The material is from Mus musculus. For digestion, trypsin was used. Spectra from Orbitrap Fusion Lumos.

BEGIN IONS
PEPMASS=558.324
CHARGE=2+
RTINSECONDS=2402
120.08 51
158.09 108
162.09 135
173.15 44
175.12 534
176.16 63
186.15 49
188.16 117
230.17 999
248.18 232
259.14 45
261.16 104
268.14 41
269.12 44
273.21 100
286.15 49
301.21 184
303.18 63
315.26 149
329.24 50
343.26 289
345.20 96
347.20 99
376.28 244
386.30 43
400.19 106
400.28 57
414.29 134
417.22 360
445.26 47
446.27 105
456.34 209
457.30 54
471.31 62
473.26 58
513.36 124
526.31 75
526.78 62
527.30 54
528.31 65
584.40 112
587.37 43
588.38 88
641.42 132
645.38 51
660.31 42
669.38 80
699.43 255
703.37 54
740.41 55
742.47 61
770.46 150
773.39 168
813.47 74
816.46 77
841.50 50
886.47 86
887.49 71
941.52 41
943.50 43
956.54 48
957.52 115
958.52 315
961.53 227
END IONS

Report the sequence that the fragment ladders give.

The precursor at m/z 558.324, charge 2+, has a neutral mass of 1114.633 Da.

y ladder from the C-terminus, baseline water + proton = 19.018:
y1 175.12: +156.10 = R
y2 303.18: +128.06 = Q
y3 417.22: +114.04 = N
y5 660.31: +243.09 = a gap, perhaps D + Q, or E + N, or G + W
y6 773.39: +113.08 = L/I
Difference between MH+ and the last y ion: 342.25 = L/I with the terminal +229.16

The b ions, taken from the N-terminus, build up from a proton (1.007):
b1 343.26: +342.25 = L/I with the terminal +229.16
b2 456.34: +113.08 = L/I
b3 584.40: +128.06 = Q
b4 699.43: +115.03 = D
b5 813.47: +114.04 = N
What is left from the last b ion to MH+ less water: 284.16 = a gap, perhaps Q + R

The matching sequence is [TMT6plex]-LLQDNQR, which has a calculated mass of 1114.630 Da. The masses do not tell L from I, so that choice is not read from the ladders.

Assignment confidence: almost certain, 99%
Ion assignments: {"y1-NH3": 158.09, "y1": 175.12, "cleaved tag": 230.17, "y2-NH3": 286.15, "y2": 303.18, "a1": 315.26, "b1": 343.26, "y3-NH3": 400.19, "y3": 417.22, "b2": 456.34, "b3": 584.40, "y5": 660.31, "b4": 699.43, "y6": 773.39, "b5": 813.47}